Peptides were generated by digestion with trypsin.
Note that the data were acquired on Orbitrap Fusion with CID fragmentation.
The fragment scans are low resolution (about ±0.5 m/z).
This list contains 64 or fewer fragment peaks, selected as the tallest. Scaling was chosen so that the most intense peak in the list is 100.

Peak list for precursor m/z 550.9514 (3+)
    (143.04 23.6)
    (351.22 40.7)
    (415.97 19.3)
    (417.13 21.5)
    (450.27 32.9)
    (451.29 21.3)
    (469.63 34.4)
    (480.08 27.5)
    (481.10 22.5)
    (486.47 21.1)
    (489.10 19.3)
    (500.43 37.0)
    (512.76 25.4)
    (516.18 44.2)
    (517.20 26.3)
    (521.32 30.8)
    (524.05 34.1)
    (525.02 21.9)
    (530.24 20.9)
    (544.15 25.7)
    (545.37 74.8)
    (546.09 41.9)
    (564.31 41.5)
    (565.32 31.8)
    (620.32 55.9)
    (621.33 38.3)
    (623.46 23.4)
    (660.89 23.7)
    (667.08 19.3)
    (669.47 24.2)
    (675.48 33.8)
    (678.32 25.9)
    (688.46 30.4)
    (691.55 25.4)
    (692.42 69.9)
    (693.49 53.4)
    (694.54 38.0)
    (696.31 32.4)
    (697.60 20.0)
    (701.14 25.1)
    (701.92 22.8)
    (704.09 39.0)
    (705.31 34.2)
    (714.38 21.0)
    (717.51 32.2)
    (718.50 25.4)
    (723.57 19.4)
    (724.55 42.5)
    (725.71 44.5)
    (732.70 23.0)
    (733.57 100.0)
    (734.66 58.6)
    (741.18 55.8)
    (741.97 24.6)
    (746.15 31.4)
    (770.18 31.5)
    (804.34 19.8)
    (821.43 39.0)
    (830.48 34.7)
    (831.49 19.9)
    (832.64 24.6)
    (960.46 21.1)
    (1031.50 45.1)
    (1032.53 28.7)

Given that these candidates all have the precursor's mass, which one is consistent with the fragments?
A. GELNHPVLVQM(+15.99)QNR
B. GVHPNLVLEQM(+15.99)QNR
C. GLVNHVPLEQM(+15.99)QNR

Answer: C
Looking at matched b and y ions, we get 6 for A, 10 for B and 16 for C.

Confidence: near certain, 99%
Interpreted peaks:
415.97,b8(2+)
417.13,y3
516.18,y8(2+)
521.32,b5
545.37,precursor-18(3+)
564.31,y4
620.32,b6
691.55,y11(2+)
692.42,y5
717.51,b7
741.18,y12(2+)
804.34,y6-17
821.43,y6
830.48,b8
831.49,b8 M+1
1031.50,y8
1032.53,y8 M+1